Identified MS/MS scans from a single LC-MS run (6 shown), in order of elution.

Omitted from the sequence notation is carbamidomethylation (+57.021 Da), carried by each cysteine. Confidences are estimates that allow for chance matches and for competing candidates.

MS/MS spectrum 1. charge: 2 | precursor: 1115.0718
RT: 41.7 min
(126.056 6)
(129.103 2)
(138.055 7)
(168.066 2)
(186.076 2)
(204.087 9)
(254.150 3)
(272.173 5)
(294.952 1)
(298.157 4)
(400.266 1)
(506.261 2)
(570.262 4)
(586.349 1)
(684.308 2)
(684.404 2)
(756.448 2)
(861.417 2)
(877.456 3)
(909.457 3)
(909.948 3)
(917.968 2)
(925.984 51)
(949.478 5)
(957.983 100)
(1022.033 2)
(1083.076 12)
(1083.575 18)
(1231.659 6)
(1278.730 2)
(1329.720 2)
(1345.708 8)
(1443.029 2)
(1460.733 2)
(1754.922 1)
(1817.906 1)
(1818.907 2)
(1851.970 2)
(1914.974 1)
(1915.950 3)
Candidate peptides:
#1 WKPPM(ox)IDNPSYQGIWKPR (0.99)
Fragment ions:
(126.056 6) "?"
(129.103 2) "?"
(138.055 7) "?"
(168.066 2) "?"
(186.076 2) "?"
(204.087 9) "?"
(254.150 3) "?"
(272.173 5) "y2"
(294.952 1) "?"
(298.157 4) "b2-NH3"
(400.266 1) "y3"
(506.261 2) "?"
(570.262 4) "PPM(ox)ID internal"
(586.349 1) "y4"
(684.308 2) "PPM(ox)IDN internal"
(684.404 2) "?"
(756.448 2) "y6"
(861.417 2) "?"
(877.456 3) "y15-CH4SO²⁺"
(909.457 3) "y15²⁺"
(909.948 3) "?"
(917.968 2) "?"
(925.984 51) "y16-CH4SO²⁺"
(949.478 5) "y16-NH3²⁺"
(957.983 100) "y16²⁺"
(1022.033 2) "y17²⁺"
(1083.076 12) "parent-CH4SO²⁺"
(1083.575 18) "parent-CH4SO²⁺ 13C"
(1231.659 6) "y10"
(1278.730 2) "?"
(1329.720 2) "?"
(1345.708 8) "y11"
(1443.029 2) "?"
(1460.733 2) "y12"
(1754.922 1) "?"
(1817.906 1) "y15"
(1818.907 2) "y15 13C"
(1851.970 2) "?"
(1914.974 1) "y16"
(1915.950 3) "?"

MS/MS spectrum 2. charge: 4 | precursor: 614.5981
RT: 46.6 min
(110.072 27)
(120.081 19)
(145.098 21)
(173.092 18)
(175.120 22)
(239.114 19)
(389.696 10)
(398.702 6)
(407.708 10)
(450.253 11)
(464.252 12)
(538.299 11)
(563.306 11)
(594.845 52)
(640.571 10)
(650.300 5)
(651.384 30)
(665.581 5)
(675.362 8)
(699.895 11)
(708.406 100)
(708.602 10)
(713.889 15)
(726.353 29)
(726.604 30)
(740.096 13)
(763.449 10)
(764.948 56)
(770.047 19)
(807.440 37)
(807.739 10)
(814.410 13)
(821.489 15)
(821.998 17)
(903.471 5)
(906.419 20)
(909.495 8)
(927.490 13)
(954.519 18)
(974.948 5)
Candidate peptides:
#1 THKTASSTLLNILFRFGQKHR (0.90)
Fragment ions:
(110.072 27) "imm H"
(120.081 19) "imm F"
(145.098 21) "TA-CO internal"
(173.092 18) "TA internal"
(175.120 22) "y1"
(239.114 19) "b2"
(389.696 10) "?"
(398.702 6) "b8-H2O²⁺"
(407.708 10) "b8²⁺"
(450.253 11) "b4-H2O"
(464.252 12) "b9²⁺"
(538.299 11) "y8²⁺"
(563.306 11) "?"
(594.845 52) "y9²⁺"
(640.571 10) "?"
(650.300 5) "?"
(651.384 30) "y10²⁺"
(665.581 5) "?"
(675.362 8) "?"
(699.895 11) "y11-NH3²⁺"
(708.406 100) "y11²⁺"
(708.602 10) "?"
(713.889 15) "?"
(726.353 29) "?"
(726.604 30) "?"
(740.096 13) "?"
(763.449 10) "?"
(764.948 56) "y12²⁺"
(770.047 19) "?"
(807.440 37) "?"
(807.739 10) "?"
(814.410 13) "b8"
(821.489 15) "y13²⁺"
(821.998 17) "y13²⁺ 13C"
(903.471 5) "?"
(906.419 20) "?"
(909.495 8) "?"
(927.490 13) "b9"
(954.519 18) "?"
(974.948 5) "?"

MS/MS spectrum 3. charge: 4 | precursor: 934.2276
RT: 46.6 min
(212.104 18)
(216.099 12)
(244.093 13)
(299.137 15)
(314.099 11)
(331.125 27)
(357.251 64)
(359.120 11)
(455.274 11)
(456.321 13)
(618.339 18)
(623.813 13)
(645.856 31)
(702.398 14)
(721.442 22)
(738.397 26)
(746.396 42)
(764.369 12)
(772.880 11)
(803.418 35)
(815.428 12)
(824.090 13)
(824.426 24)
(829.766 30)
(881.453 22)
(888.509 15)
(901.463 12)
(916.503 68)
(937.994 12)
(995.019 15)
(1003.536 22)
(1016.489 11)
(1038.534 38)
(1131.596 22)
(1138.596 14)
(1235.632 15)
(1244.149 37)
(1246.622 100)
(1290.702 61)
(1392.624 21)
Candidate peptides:
#1 LRGQYQGLSQDPNSLSNLDQDLPNNMIHQVPIK picked at isotope +1 (0.90)
Fragment ions:
(212.104 18) "PN internal"
(216.099 12) "SQ internal"
(244.093 13) "QD internal"
(299.137 15) "PNS internal"
(314.099 11) "?"
(331.125 27) "SQD internal"
(357.251 64) "y3"
(359.120 11) "DQD internal"
(455.274 11) "b4"
(456.321 13) "y4"
(618.339 18) "b5"
(623.813 13) "b11²⁺"
(645.856 31) "y11²⁺"
(702.398 14) "y12²⁺"
(721.442 22) "y6"
(738.397 26) "?"
(746.396 42) "b6"
(764.369 12) "b14-NH3²⁺"
(772.880 11) "b14²⁺"
(803.418 35) "b7"
(815.428 12) "y14-NH3²⁺"
(824.090 13) "?"
(824.426 24) "?"
(829.766 30) "y22³⁺"
(881.453 22) "y15²⁺"
(888.509 15) "a8"
(901.463 12) "?"
(916.503 68) "b8"
(937.994 12) "y16²⁺"
(995.019 15) "y17²⁺"
(1003.536 22) "b9"
(1016.489 11) "?"
(1038.534 38) "y18²⁺"
(1131.596 22) "b10"
(1138.596 14) "y20²⁺"
(1235.632 15) "y22-NH3²⁺"
(1244.149 37) "y22²⁺"
(1246.622 100) "b11"
(1290.702 61) "y11"
(1392.624 21) "?"

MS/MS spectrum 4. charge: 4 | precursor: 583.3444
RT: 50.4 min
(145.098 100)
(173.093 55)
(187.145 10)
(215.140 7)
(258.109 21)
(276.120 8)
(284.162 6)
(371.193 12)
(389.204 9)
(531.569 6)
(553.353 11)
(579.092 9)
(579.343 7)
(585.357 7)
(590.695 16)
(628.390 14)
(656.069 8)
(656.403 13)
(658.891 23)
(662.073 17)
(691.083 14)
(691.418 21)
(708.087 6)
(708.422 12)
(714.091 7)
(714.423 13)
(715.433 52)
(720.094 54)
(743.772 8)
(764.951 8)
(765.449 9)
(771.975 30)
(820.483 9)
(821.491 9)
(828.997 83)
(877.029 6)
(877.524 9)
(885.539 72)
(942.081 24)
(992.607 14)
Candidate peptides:
#1 TASSTLLNILFRFGQKHRLK (0.99)
Fragment ions:
(145.098 100) "a2"
(173.093 55) "b2"
(187.145 10) "TL-CO internal"
(215.140 7) "TL internal"
(258.109 21) "SST-H2O internal"
(276.120 8) "SST internal"
(284.162 6) "?"
(371.193 12) "?"
(389.204 9) "SSTL internal"
(531.569 6) "?"
(553.353 11) "y4"
(579.092 9) "parent-NH3⁴⁺"
(579.343 7) "parent-NH3⁴⁺ 13C"
(585.357 7) "y9²⁺"
(590.695 16) "y14³⁺"
(628.390 14) "y15³⁺"
(656.069 8) "?"
(656.403 13) "?"
(658.891 23) "y10²⁺"
(662.073 17) "y16³⁺"
(691.083 14) "y17³⁺"
(691.418 21) "y17³⁺ 13C"
(708.087 6) "?"
(708.422 12) "?"
(714.091 7) "?"
(714.423 13) "?"
(715.433 52) "y11²⁺"
(720.094 54) "y18³⁺"
(743.772 8) "y19³⁺"
(764.951 8) "?"
(765.449 9) "?"
(771.975 30) "y12²⁺"
(820.483 9) "y13-NH3²⁺"
(821.491 9) "?"
(828.997 83) "y13²⁺"
(877.029 6) "y14-NH3²⁺"
(877.524 9) "y14-NH3²⁺ 13C"
(885.539 72) "y14²⁺"
(942.081 24) "y15²⁺"
(992.607 14) "y16²⁺"

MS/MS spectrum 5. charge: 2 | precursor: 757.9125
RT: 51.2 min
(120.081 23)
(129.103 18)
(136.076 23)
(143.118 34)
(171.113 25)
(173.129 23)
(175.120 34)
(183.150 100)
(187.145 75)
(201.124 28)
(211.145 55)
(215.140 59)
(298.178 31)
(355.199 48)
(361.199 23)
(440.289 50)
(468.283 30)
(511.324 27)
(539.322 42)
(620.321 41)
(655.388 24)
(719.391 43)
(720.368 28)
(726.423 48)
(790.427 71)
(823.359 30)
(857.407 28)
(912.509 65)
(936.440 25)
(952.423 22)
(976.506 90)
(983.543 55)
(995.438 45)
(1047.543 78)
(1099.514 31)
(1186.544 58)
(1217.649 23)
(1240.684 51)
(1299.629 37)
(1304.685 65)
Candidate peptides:
#1 PLSGLAWAVAM(ox)INR (0.99)
Fragment ions:
(120.081 23) "?"
(129.103 18) "?"
(136.076 23) "?"
(143.118 34) "GL-CO internal"
(171.113 25) "GL internal"
(173.129 23) "LS-CO internal"
(175.120 34) "y1"
(183.150 100) "a2"
(187.145 75) "?"
(201.124 28) "LS internal"
(211.145 55) "b2"
(215.140 59) "?"
(298.178 31) "b3"
(355.199 48) "b4"
(361.199 23) "?"
(440.289 50) "a5"
(468.283 30) "b5"
(511.324 27) "a6"
(539.322 42) "b6"
(620.321 41) "y5"
(655.388 24) "y6-CH4SO"
(719.391 43) "y6"
(720.368 28) "?"
(726.423 48) "y7-CH4SO"
(790.427 71) "y7"
(823.359 30) "?"
(857.407 28) "?"
(912.509 65) "y8-CH4SO"
(936.440 25) "?"
(952.423 22) "?"
(976.506 90) "y8"
(983.543 55) "y9-CH4SO"
(995.438 45) "?"
(1047.543 78) "y9"
(1099.514 31) "?"
(1186.544 58) "?"
(1217.649 23) "y11"
(1240.684 51) "y12-CH4SO"
(1299.629 37) "?"
(1304.685 65) "y12"

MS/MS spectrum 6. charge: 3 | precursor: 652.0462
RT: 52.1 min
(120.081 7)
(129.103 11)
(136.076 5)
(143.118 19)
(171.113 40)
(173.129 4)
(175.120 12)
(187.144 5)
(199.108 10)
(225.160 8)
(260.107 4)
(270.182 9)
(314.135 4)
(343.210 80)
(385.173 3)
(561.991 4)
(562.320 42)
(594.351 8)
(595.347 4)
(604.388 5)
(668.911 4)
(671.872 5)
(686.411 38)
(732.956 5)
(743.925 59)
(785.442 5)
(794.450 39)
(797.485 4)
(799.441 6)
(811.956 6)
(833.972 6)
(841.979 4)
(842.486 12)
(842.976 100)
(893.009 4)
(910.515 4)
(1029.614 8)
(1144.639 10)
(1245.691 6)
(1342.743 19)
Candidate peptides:
#1 GLVPTN(deam)AIFITVLRDPAR (0.90)
Fragment ions:
(120.081 7) "imm F"
(129.103 11) "?"
(136.076 5) "?"
(143.118 19) "a2"
(171.113 40) "b2"
(173.129 4) "?"
(175.120 12) "y1"
(187.144 5) "?"
(199.108 10) "PT internal"
(225.160 8) "?"
(260.107 4) "?"
(270.182 9) "b3"
(314.135 4) "PTN(deam) internal"
(343.210 80) "y3"
(385.173 3) "PTN(deam)A internal"
(561.991 4) "?"
(562.320 42) "y15³⁺"
(594.351 8) "y10²⁺"
(595.347 4) "y16³⁺"
(604.388 5) "?"
(668.911 4) "?"
(671.872 5) "?"
(686.411 38) "y12²⁺"
(732.956 5) "?"
(743.925 59) "y13²⁺"
(785.442 5) "y14-H2O²⁺"
(794.450 39) "y14²⁺"
(797.485 4) "?"
(799.441 6) "?"
(811.956 6) "?"
(833.972 6) "y15-H2O²⁺"
(841.979 4) "?"
(842.486 12) "?"
(842.976 100) "y15²⁺"
(893.009 4) "?"
(910.515 4) "y8-NH3"
(1029.614 8) "?"
(1144.639 10) "?"
(1245.691 6) "?"
(1342.743 19) "?"

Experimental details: Sampled organism(s): Homo sapiens. Proteins were digested with trypsin. The fragments were produced by HCD.